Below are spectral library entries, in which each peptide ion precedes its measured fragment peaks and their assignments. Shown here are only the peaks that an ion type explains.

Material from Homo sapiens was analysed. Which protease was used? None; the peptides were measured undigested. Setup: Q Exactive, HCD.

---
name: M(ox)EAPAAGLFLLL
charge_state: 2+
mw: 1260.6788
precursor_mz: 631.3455
masses: [120.0810,132.1021,227.1755,233.1668,245.1860,261.1606,277.0852,348.1219,410.2402,557.3096,587.2499,644.2699,693.3605,729.3591,739.3432,757.3541,840.4221,876.4315,886.4133,904.4232,953.5146,1017.5080]
heights: [100,5,8,3,29,6,8,11,5,6,5,23,4,3,3,71,6,3,3,51,3,14]
ion: ["Imm-F","y1","y2-18","int. LF-28","y2","int. LF","b2","b3","int. PAAGL","int. PAAGLF","b6","b7","b8-64","a8","b8-18","b8","b9-64","a9","b9-18","b9","b10-64","b10"]
Conf.: 99%

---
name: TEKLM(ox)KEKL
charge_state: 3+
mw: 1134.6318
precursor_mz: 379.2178
masses: [84.0450,84.0814,86.0970,102.0554,132.1022,203.1030,213.0876,231.0981,260.1966,357.8852,359.1949,373.2149,421.2816,453.2786,508.7982,517.8007]
heights: [26,27,100,16,18,14,4,7,4,11,6,13,6,18,12,19]
ion: ["Imm-E-18","Imm-K-17","Imm-L/I","Imm-E","y1","a2","b2-18","b2","y2","p-64^3+","b3","p-18^3+","y7-64^2+","y7^2+","y8-18^2+","y8^2+"]
Conf.: 99%

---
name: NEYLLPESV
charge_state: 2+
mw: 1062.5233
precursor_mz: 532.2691
masses: [84.0448,86.0970,87.0559,102.0555,118.0865,136.0758,187.1082,199.0709,199.1078,205.1184,216.0981,217.0816,226.0821,227.1026,244.0930,277.1552,296.1238,314.1342,316.1511,340.1862,379.1600,389.1463,390.1302,407.1561,413.2028,431.2140,492.2458,503.2121,520.2408,544.2966,605.3277,616.3009,633.3254]
heights: [10,84,10,19,64,36,17,7,19,93,18,6,11,61,43,11,12,23,7,6,8,5,5,100,32,63,6,11,59,8,6,8,27]
ion: ["Imm-E-18","Imm-L/I","a1","Imm-E","y1","Imm-Y","y2-18","int. ES-18","int. PE-28","y2","a2","int. ES","b2-18","int. PE","b2","int. YL","int. PES-18","int. PES","y3-18","int. LPE","a3","b3-18","b3-17","b3","y4-18","y4","a4","b4-17","b4","y5","a5","b5-17","b5"]
Conf.: 99%

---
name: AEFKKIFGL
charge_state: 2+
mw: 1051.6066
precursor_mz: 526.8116
masses: [84.0450,84.0813,86.0970,102.0554,120.0810,132.1019,173.0921,189.1234,201.0870,205.0970,233.1652,261.1591,276.1705,336.1925,426.7708,482.2873,491.2941,517.3527,577.3712,604.3441,705.4666,717.4324,846.4901,852.5334,864.4985]
heights: [10,10,91,25,100,37,81,26,82,9,11,7,14,12,71,25,11,12,20,5,24,14,6,36,10]
ion: ["Imm-E-18","Imm-K-17","Imm-L/I","Imm-E","Imm-F","y1","a2","y2","b2","int. FG","int. IF-28","int. IF","int. FK","y3","y7^2+","y8-18^2+","y8^2+","int. FKKI","y5","b5","y6","b6","b7-18","y7","b7"]
Conf.: 99%

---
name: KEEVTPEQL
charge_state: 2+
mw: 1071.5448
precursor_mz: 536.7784
masses: [84.0450,84.0814,86.0970,101.0713,102.0552,132.1020,171.1133,199.1076,227.1026,240.1344,242.1498,243.1338,258.1448,260.1602,333.6763,355.1608,469.2292,486.2560,559.3107,569.2930,587.3032,795.3842,813.3984,941.4587]
heights: [20,28,100,28,10,53,6,15,22,7,22,44,8,17,6,24,11,31,7,26,64,5,34,13]
ion: ["Imm-E-18","Imm-K-17","Imm-L/I","Imm-Q","Imm-E","y1","int. TP-28","int. TP","int. PE","b2-18","y2-18","y2-17","b2","y2","b6-18^2+","int. PEQ","b4-17","b4","a5","b5-18","b5","b7-18","b7","b8"]
Conf.: 99%

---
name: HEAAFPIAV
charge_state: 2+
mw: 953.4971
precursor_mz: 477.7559
masses: [70.0659,72.0815,86.0970,102.0554,110.0716,118.0865,120.0810,173.0919,183.1491,189.1234,201.0869,211.1448,267.1090,327.1555,409.1838,528.2556,556.2516,738.3919,766.3885,837.4243]
heights: [91,35,72,7,11,31,51,8,6,47,5,5,6,29,13,6,100,7,20,5]
ion: ["Imm-P","Imm-V","Imm-L/I","Imm-E","Imm-H","y1","Imm-F","int. EA-28","int. PI-28","y2","int. EA","int. PI","b2","b6^2+","b4","a5","b5","a7","b7","b8"]
Conf.: 99%